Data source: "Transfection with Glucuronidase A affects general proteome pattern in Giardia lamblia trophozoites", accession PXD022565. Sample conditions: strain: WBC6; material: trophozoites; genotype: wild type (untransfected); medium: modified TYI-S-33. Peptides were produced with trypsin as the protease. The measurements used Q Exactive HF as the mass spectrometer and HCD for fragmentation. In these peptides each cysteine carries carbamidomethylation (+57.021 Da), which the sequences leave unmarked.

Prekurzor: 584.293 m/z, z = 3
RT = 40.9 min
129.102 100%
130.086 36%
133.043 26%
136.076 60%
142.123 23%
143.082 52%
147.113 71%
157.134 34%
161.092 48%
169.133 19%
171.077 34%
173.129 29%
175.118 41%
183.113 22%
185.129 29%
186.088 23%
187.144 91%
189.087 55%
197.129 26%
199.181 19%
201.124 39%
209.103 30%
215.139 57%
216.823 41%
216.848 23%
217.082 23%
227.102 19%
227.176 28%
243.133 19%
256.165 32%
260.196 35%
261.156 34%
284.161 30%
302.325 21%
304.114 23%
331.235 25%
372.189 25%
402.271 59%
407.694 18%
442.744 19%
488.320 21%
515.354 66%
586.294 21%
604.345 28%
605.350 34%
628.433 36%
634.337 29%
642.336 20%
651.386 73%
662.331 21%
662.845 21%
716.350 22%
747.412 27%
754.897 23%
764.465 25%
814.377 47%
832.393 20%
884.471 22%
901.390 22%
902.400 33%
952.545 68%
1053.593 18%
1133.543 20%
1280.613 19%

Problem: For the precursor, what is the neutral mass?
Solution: 1749.857 Da; that is (m/z − 1.00728) times 3.

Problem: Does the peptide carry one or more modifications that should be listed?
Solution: Negative.

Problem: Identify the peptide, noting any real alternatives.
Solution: {"INDKFDDDCLIAAIK": "very high"}

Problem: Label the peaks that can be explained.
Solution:
* 129.102 = y1-H2O
* 130.086 = y1-NH3
* 133.043 = imm C(cam)
* 147.113 = y1
* 260.196 = y2
* 331.235 = y3
* 402.271 = y4
* 515.354 = y5
* 628.433 = y6
* 1133.543 = y10
* 1280.613 = y11